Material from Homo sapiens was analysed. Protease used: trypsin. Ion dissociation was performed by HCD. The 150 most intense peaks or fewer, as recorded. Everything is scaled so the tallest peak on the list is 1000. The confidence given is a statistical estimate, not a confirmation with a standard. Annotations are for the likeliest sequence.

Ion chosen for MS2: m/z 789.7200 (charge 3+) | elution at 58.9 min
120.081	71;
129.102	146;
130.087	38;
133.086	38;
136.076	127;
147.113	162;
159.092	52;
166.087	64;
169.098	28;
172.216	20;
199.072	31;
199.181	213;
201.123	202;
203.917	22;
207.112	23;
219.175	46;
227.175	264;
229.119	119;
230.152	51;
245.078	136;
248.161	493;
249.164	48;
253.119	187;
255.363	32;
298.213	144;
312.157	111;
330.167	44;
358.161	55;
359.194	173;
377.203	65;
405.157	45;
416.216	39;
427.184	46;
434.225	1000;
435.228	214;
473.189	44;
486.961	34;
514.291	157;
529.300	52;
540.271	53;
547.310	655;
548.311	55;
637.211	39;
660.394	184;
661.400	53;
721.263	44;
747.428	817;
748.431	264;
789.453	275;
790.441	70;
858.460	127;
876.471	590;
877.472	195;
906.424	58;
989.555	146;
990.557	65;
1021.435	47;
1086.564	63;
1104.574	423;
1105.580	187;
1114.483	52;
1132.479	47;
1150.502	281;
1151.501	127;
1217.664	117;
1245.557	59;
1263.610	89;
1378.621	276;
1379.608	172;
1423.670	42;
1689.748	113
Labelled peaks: y1-H2O+ = 129.102, y1-NH3+ = 130.087, y1+ = 147.113, a2+ = 199.181, internal-SI = 201.123, b2+ = 227.175, internal-ID = 229.119, y2-H2O+ = 230.152, internal-DE = 245.078, y2+ = 248.161, y2+ 13C = 249.164, b3+ = 298.213, internal-LES-H2O = 312.157, internal-LES = 330.167, internal-DEI = 358.161, y3-H2O+ = 359.194, y3+ = 377.203, y4-H2O+ = 416.216, y4+ = 434.225, y4+ 13C = 435.228, internal-DEID = 473.189, b5+ = 514.291, y5-H2O+ = 529.300, y5+ = 547.310, y5+ 13C = 548.311, y6+ = 660.394, y6+ 13C = 661.400, y7+ = 747.428, y7+ 13C = 748.431, y8-H2O+ = 858.460, y8+ = 876.471, y8+ 13C = 877.472, b9+ = 906.424, y9+ = 989.555, y9+ 13C = 990.557, y10-H2O+ = 1086.564, y10+ = 1104.574, y10+ 13C = 1105.580, b11-H2O+ = 1132.479, b11+ = 1150.502, b11+ 13C = 1151.501, y11+ = 1217.664, b12-H2O+ = 1245.557, b13+ = 1378.621, b16-H2O+ = 1689.748
Suggested sequence: LLASEGSTM[Oxidation]DEIDLESILGETK
Confidence: confident
Lower-ranked matches: none in contention
Modifications: oxidation on M9; Theoretical neutral mass: 2366.1411 Da; Precursor mass error: -1.2 ppm; Share of listed intensity explained: 84%; Backbone bonds with an ion: 15 of 21; Measured neutral mass: 2366.138 Da; Stretches of unproven order: S4-E5, G6-M9, D10-E11